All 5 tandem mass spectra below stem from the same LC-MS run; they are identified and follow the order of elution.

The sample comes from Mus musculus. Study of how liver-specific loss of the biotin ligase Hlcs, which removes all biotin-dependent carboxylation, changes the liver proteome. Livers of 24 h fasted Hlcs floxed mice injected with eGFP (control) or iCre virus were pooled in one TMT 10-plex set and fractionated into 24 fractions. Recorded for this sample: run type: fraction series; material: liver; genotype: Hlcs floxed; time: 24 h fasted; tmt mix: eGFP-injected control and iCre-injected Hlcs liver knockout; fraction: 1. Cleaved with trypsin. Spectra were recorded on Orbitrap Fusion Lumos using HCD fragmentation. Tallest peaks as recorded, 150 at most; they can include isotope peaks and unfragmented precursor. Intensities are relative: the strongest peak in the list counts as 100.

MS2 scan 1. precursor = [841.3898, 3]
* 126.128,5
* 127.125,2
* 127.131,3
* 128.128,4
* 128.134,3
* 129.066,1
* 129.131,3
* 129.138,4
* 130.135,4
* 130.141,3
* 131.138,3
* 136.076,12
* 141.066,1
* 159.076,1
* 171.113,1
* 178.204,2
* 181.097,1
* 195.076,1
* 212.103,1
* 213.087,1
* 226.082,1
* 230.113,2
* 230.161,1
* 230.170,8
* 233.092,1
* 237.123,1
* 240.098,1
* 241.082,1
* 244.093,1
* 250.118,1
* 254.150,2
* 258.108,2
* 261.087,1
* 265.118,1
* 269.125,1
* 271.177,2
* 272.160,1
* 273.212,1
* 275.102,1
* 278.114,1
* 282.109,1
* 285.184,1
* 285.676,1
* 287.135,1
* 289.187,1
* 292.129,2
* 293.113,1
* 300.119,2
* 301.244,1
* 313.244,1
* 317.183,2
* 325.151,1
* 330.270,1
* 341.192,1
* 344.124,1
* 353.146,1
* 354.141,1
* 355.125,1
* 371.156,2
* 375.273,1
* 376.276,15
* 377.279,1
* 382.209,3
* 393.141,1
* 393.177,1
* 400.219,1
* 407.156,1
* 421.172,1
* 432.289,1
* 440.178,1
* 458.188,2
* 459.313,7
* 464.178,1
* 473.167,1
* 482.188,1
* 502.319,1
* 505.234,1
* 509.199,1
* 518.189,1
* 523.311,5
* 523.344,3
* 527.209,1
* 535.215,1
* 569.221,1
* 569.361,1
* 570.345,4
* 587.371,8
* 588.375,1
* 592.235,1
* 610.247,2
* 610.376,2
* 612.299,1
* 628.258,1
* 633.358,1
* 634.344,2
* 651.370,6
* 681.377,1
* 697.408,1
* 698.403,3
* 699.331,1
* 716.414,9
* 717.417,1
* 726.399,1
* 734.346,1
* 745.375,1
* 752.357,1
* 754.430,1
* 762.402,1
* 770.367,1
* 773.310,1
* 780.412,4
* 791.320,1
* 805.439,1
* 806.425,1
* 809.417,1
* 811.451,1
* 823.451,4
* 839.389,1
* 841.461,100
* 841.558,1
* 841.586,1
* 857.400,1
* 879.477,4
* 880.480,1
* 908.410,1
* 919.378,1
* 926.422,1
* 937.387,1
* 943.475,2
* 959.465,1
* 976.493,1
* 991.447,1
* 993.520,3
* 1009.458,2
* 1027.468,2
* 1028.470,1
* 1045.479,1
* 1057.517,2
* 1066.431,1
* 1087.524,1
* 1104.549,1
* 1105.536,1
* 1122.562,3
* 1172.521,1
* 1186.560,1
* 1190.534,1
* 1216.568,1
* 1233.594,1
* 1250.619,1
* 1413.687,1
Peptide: LGTQPDSASSTYQENYEQM(+15.99)K(+229.16)
Estimated probability: 99%
Next best: none in contention
Monoisotopic mass: 2521.1482 Da
Protein's organism: Mus musculus
Neutral mass: 2521.148 Da
Assignments: y1 = 376.276; y2 = 523.311; y3 = 651.370; y4 = 780.412; y5 = 943.475; y6 = 1057.517; y7 = 1186.560; b2 = 171.113; b3 = 272.160; b4 = 400.219; b6 = 612.299; b7 = 699.331; b8 = 770.367; b9 = 857.400; b11 = 1045.479; y2-CH4SO = 459.313; y3-CH4SO = 587.371; y3-H2O = 633.358; y3-NH3 = 634.344; y4-CH4SO = 716.414; y4-H2O = 762.402; y5-CH4SO = 879.477; y6-CH4SO = 993.520; y7-CH4SO = 1122.562; y8-CH4SO = 1250.619; y9-CH4SO = 1413.687; b3-H2O = 254.150; b4-H2O = 382.209; b8-H2O = 752.357; b9-H2O = 839.389; b10-H2O = 926.422; b11-H2O = 1027.468; b12-H2O = 1190.534; internal GTQ-H2O = 269.125; internal PDS-H2O = 282.109; internal GTQ = 287.135; internal PDS = 300.119; internal PDSA = 371.156; internal TYQ = 393.177; internal ENY = 407.156; internal YQE = 421.172; internal PDSAS = 458.188; internal YQEN = 535.215; imm Y = 136.076; cleaved tag = 230.170; reporter = 126.128; reporter = 127.125; reporter = 127.131; reporter = 128.128; reporter = 128.134; reporter = 129.131; reporter = 129.138; reporter = 130.135; reporter = 130.141; reporter = 131.138; y1 iso1 = 377.279; y3-CH4SO iso1 = 588.375; y4-CH4SO iso1 = 717.417; y5-CH4SO iso1 = 880.480; b11-H2O iso1 = 1028.470

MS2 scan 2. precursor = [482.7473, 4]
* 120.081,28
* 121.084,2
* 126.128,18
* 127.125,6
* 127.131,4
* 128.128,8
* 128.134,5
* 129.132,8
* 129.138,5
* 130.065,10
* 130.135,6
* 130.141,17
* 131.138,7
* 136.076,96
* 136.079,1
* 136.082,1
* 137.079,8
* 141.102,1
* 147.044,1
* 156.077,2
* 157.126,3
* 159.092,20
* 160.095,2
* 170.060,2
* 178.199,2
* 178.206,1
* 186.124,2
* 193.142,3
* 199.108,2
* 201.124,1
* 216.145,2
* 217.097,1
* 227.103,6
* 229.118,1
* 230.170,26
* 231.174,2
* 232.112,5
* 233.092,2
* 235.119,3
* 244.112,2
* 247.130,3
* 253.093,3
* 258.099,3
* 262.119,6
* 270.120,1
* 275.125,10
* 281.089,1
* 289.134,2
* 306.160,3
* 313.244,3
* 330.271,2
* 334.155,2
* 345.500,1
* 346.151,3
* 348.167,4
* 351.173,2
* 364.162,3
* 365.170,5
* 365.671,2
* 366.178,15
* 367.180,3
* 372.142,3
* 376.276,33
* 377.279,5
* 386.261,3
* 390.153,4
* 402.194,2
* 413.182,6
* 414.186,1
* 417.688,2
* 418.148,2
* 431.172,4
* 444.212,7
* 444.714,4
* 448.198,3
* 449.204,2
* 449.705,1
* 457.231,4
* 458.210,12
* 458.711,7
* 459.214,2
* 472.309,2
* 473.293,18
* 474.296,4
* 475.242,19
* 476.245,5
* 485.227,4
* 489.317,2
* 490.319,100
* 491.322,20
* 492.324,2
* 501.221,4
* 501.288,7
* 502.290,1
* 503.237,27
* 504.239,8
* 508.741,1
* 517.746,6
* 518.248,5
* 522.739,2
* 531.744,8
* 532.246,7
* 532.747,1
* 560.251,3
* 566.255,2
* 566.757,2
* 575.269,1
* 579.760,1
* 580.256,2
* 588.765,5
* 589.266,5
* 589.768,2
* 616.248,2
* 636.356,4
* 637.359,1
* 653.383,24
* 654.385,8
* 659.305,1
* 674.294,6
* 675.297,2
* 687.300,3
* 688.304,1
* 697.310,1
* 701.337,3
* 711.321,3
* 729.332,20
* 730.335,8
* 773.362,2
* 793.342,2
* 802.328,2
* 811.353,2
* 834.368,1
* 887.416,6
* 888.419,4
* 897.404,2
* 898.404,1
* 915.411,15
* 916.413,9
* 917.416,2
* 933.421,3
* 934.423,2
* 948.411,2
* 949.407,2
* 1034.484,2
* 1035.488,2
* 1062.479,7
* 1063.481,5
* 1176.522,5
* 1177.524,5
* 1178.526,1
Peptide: LDHHPEWFNVYNK(+229.16)
Estimated probability: 99%
Next best: none in contention
Monoisotopic mass: 1926.9580 Da
Protein's organism: Mus musculus
Neutral mass: 1926.960 Da
Assignments: y1 = 376.276; y2 = 490.319; y3 = 653.383; b2 = 229.118; b3 = 366.178; b4 = 503.237; b6 = 729.332; b6(2+) = 365.170; b7 = 915.411; b7(2+) = 458.210; b8 = 1062.479; b8(2+) = 531.744; b9 = 1176.522; b9(2+) = 588.765; y2-H2O = 472.309; y2-NH3 = 473.293; y3-NH3 = 636.356; b3-H2O = 348.167; b4-H2O = 485.227; b6-H2O = 711.321; b7-H2O = 897.404; b8-H2O(2+) = 522.739; b9-H2O(2+) = 579.760; b9-NH3(2+) = 580.256; a2 = 201.124; a4 = 475.242; a6 = 701.337; a7 = 887.416; a8 = 1034.484; internal PE-CO = 199.108; internal PE = 227.103; internal HP = 235.119; internal HH-CO = 247.130; internal DH = 253.093; internal FN = 262.119; internal HH = 275.125; internal WF-CO = 306.160; internal WF = 334.155; internal HPE-H2O = 346.151; internal HPE = 364.162; internal DHH = 390.153; internal PEW = 413.182; internal WFN = 448.198; internal HHPE = 501.221; internal PEWF = 560.251; internal PEWFN = 674.294; internal PEWFNV = 773.362; imm F = 120.081; imm Y = 136.076; imm W = 159.092; cleaved tag = 230.170; reporter = 126.128; reporter = 127.125; reporter = 127.131; reporter = 128.128; reporter = 128.134; reporter = 129.132; reporter = 129.138; reporter = 130.135; reporter = 130.141; reporter = 131.138; imm F iso1 = 121.084; imm Y iso1 = 137.079; imm W iso1 = 160.095; cleaved tag iso1 = 231.174; b6(2+) iso1 = 365.671; b3 iso1 = 367.180; y1 iso1 = 377.279; internal PEW iso1 = 414.186; b7(2+) iso1 = 458.711; b7(2+) iso2 = 459.214; y2-NH3 iso1 = 474.296; a4 iso1 = 476.245; y2 iso1 = 491.322; y2 iso2 = 492.324; b4 iso1 = 504.239; b8(2+) iso1 = 532.246; b8(2+) iso2 = 532.747; b9(2+) iso1 = 589.266; b9(2+) iso2 = 589.768; y3-NH3 iso1 = 637.359; y3 iso1 = 654.385; internal PEWFN iso1 = 675.297; b6 iso1 = 730.335; a7 iso1 = 888.419; b7-H2O iso1 = 898.404; b7 iso1 = 916.413; b7 iso2 = 917.416; a8 iso1 = 1035.488; b8 iso1 = 1063.481; b9 iso1 = 1177.524; b9 iso2 = 1178.526

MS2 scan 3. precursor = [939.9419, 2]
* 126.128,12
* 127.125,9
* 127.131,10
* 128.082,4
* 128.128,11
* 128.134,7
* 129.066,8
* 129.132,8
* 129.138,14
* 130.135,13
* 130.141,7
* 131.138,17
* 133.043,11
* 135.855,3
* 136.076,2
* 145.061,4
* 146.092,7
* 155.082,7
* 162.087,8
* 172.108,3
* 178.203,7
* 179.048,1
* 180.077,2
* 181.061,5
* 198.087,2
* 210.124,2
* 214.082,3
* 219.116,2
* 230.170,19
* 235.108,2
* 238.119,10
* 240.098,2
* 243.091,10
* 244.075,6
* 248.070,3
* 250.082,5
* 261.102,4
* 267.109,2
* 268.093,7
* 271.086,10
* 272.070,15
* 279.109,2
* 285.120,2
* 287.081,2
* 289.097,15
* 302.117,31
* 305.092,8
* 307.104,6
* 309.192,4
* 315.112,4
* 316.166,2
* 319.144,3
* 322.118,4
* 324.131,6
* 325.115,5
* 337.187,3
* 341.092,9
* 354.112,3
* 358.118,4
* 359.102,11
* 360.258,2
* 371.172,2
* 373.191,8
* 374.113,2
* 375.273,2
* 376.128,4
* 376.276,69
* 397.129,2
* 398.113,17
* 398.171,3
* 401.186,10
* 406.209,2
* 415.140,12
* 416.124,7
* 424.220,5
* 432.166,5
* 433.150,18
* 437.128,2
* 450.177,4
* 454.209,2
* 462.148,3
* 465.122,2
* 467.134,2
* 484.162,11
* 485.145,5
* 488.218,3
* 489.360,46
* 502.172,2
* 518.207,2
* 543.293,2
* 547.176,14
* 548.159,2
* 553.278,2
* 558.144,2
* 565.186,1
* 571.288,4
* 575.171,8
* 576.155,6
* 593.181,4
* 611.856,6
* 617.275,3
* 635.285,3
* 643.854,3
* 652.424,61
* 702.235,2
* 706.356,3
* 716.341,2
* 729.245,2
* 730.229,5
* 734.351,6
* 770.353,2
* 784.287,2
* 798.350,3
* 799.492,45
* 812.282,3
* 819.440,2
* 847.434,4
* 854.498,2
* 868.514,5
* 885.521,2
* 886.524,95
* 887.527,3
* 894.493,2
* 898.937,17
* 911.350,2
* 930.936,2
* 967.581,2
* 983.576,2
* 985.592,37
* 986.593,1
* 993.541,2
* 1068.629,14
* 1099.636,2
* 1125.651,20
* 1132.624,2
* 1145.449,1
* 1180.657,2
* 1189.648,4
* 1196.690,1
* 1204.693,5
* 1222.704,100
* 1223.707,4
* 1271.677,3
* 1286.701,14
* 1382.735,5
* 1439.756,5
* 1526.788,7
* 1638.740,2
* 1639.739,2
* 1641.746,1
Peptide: QC(+57.02)SGC(+57.02)PGM(+15.99)VSFYIK(+229.16)
Estimated probability: 99%
Next best: none in contention
Monoisotopic mass: 1877.8677 Da
Protein's organism: Mus musculus
Neutral mass: 1877.869 Da
Assignments: y1 = 376.276; y2 = 489.360; y3 = 652.424; y4 = 799.492; y5 = 886.524; y6 = 985.592; y7 = 1132.624; y8 = 1189.648; y9 = 1286.701; y9(2+) = 643.854; b2 = 289.097; b3 = 376.128; b4 = 433.150; b5 = 593.181; y5-H2O = 868.514; y6-H2O = 967.581; y7-CH4SO = 1068.629; y8-CH4SO = 1125.651; y9-CH4SO = 1222.704; y9-CH4SO(2+) = 611.856; y10-CH4SO = 1382.735; y11-CH4SO = 1439.756; y12-CH4SO = 1526.788; b2-H2O = 271.086; b2-NH3 = 272.070; b3-H2O = 358.118; b3-NH3 = 359.102; b4-H2O = 415.140; b4-NH3 = 416.124; b5-H2O = 575.171; b5-NH3 = 576.155; b7-H2O = 729.245; b7-NH3 = 730.229; a2 = 261.102; a5 = 565.186; prec-H2O(2+) = 930.936; internal SG = 145.061; internal PG = 155.082; internal SF = 235.108; internal C(+57.02)S = 248.070; internal C(+57.02)SG-H2O = 287.081; internal PGM(+15.99) = 302.117; internal C(+57.02)SG = 305.092; internal GC(+57.02)P = 315.112; internal SFY = 398.171; internal PGM(+15.99)V = 401.186; internal C(+57.02)PGM(+15.99) = 462.148; internal C(+57.02)SGC(+57.02) = 465.122; internal PGM(+15.99)VS = 488.218; internal PGM(+15.99)VSF = 635.285; imm C(cam) = 133.043; imm Y = 136.076; cleaved tag = 230.170; reporter = 126.128; reporter = 127.125; reporter = 127.131; reporter = 128.128; reporter = 128.134; reporter = 129.132; reporter = 129.138; reporter = 130.135; reporter = 130.141; reporter = 131.138; y5 iso1 = 887.527; y6 iso1 = 986.593; y9-CH4SO iso1 = 1223.707

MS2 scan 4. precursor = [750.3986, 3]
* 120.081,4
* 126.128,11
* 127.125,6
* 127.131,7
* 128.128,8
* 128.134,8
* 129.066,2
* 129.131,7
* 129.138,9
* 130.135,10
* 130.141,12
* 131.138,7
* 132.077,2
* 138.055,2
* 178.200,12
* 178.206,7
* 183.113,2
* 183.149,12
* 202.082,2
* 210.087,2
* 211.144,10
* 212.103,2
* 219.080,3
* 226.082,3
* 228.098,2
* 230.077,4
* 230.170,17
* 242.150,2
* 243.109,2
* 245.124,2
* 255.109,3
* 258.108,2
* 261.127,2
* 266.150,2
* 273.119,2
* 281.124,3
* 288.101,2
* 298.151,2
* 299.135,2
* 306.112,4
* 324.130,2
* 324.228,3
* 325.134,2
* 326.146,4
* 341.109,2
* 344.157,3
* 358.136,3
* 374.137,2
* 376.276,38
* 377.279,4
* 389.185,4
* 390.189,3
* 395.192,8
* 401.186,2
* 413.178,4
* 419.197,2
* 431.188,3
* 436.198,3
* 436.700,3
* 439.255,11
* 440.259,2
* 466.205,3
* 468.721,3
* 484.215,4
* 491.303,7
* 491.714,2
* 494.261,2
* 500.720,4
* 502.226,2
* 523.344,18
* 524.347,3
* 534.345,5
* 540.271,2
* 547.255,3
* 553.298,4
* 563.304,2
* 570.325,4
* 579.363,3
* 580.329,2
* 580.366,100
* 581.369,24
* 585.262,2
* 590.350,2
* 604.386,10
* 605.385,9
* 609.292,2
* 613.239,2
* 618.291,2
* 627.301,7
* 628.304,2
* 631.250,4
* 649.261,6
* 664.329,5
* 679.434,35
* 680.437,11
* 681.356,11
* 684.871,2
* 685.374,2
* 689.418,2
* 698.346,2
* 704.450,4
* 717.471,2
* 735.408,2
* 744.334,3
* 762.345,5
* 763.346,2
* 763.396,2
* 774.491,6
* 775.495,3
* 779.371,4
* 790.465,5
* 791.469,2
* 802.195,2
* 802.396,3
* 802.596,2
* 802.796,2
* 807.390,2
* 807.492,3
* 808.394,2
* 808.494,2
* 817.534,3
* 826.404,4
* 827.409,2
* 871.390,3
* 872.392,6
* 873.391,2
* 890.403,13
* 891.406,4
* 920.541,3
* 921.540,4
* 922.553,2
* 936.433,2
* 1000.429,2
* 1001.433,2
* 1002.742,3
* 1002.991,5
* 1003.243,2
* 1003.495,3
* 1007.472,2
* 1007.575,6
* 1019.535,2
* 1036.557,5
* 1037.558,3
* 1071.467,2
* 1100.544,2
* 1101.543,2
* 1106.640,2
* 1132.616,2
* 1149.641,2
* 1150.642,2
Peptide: AGGSASAM(+15.99)LQPLLDNQVGFK(+229.16)
Estimated probability: 99%
Next best: none in contention
Monoisotopic mass: 2248.1725 Da
Protein's organism: Mus musculus
Neutral mass: 2248.174 Da
Assignments: y1 = 376.276; y2 = 523.344; y3 = 580.366; y4 = 679.434; y5 = 807.492; y6 = 921.540; y7 = 1036.557; y8 = 1149.641; b4 = 273.119; b5 = 344.157; b6 = 431.188; b7 = 502.226; b8 = 649.261; b9 = 762.345; b10 = 890.403; b12 = 1100.544; y5-NH3 = 790.465; y7-NH3 = 1019.535; y8-NH3 = 1132.616; b4-H2O = 255.109; b5-H2O = 326.146; b6-H2O = 413.178; b7-H2O = 484.215; b8-CH4SO = 585.262; b8-H2O = 631.250; b9-CH4SO = 698.346; b9-H2O = 744.334; b10-CH4SO = 826.404; b10-H2O = 872.392; a4 = 245.124; internal PL-CO = 183.149; internal GGS = 202.082; internal PL = 211.144; internal AM(+15.99) = 219.080; internal DN = 230.077; internal LQ = 242.150; internal NQ = 243.109; internal M(+15.99)L = 261.127; internal SAM(+15.99)-H2O = 288.101; internal SAM(+15.99) = 306.112; internal PLL = 324.228; internal DNQ = 358.136; internal M(+15.99)LQ = 389.185; internal SAM(+15.99)L = 419.197; internal PLLD = 439.255; internal PLLDN = 553.298; internal PLLDNQ = 681.356; imm F = 120.081; cleaved tag = 230.170; reporter = 126.128; reporter = 127.125; reporter = 127.131; reporter = 128.128; reporter = 128.134; reporter = 129.131; reporter = 129.138; reporter = 130.135; reporter = 130.141; reporter = 131.138; y1 iso1 = 377.279; internal PLLD iso1 = 440.259; y2 iso1 = 524.347; y3 iso1 = 581.369; y4 iso1 = 680.437; b9 iso1 = 763.346; y5-NH3 iso1 = 791.469; y5 iso1 = 808.494; b10-CH4SO iso1 = 827.409; b10-H2O iso1 = 873.391; b10 iso1 = 891.406; y7 iso1 = 1037.558; b12 iso1 = 1101.543; y8 iso1 = 1150.642

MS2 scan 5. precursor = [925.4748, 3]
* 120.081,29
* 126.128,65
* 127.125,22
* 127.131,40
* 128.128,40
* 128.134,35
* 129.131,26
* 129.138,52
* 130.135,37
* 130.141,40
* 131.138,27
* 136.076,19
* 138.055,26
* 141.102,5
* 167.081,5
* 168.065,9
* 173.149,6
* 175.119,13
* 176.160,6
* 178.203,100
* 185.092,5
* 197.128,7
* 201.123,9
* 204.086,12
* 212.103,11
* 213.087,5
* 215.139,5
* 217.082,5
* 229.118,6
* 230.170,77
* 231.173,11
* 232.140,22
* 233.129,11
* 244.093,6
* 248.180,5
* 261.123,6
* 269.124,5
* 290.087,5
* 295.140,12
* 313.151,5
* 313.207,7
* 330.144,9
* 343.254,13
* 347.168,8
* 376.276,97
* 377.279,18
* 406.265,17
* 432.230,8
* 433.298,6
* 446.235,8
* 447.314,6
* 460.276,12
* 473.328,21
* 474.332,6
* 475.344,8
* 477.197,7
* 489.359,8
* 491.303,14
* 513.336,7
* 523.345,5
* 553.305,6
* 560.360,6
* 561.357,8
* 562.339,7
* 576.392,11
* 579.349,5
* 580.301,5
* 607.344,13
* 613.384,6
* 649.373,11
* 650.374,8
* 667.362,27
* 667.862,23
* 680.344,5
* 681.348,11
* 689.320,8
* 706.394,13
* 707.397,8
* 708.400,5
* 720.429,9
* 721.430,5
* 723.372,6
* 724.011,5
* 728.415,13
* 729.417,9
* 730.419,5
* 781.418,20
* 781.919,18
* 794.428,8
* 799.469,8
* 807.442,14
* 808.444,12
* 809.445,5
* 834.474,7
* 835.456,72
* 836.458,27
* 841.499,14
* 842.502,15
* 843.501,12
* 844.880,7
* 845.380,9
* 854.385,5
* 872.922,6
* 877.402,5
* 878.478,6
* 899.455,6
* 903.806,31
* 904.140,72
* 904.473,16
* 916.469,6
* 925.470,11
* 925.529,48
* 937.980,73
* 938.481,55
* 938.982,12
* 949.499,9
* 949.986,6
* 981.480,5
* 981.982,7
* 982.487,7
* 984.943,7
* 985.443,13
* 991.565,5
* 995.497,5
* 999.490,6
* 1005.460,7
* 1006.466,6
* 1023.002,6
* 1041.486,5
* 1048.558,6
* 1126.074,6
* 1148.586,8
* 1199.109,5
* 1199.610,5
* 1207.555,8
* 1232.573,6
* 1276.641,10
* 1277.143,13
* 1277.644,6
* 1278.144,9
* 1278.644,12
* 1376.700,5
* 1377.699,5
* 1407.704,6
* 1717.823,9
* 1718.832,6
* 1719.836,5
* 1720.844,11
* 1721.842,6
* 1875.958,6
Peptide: (+229.16)-M(+15.99)FFLDPTDLDVERDEETVK(+229.16) selected as M+1
Estimated probability: 99%
Next best: none in contention
Monoisotopic mass: 2772.3934 Da
Protein's organism: Mus musculus
Neutral mass: 2773.403 Da (M+1 peak)
Assignments: y1 = 376.276; y2 = 475.344; y3 = 576.392; y5 = 834.474; y6 = 949.499; y7(2+) = 553.305; y9(2+) = 667.362; y11(2+) = 781.418; y14(2+) = 937.980; y15(2+) = 995.497; y18(2+) = 1199.109; b5 = 899.455; b2-CH4SO = 460.276; b3-CH4SO = 607.344; b4-CH4SO = 720.429; b5-CH4SO = 835.456; b8-CH4SO = 1148.586; b10-CH4SO = 1376.700; prec-CH4SO(3+) = 903.806; imm F = 120.081; cleaved tag = 230.170; reporter = 126.128; reporter = 127.125; reporter = 127.131; reporter = 128.128; reporter = 128.134; reporter = 129.131; reporter = 129.138; reporter = 130.135; reporter = 130.141; reporter = 131.138; cleaved tag iso1 = 231.173; y1 iso1 = 377.279; y9(2+) iso1 = 667.862; b4-CH4SO iso1 = 721.430; y11(2+) iso1 = 781.919; b5-CH4SO iso1 = 836.458; prec-CH4SO(3+) iso1 = 904.140; prec-CH4SO(3+) iso2 = 904.473; y14(2+) iso1 = 938.481; y14(2+) iso2 = 938.982; y18(2+) iso1 = 1199.610; b10-CH4SO iso1 = 1377.699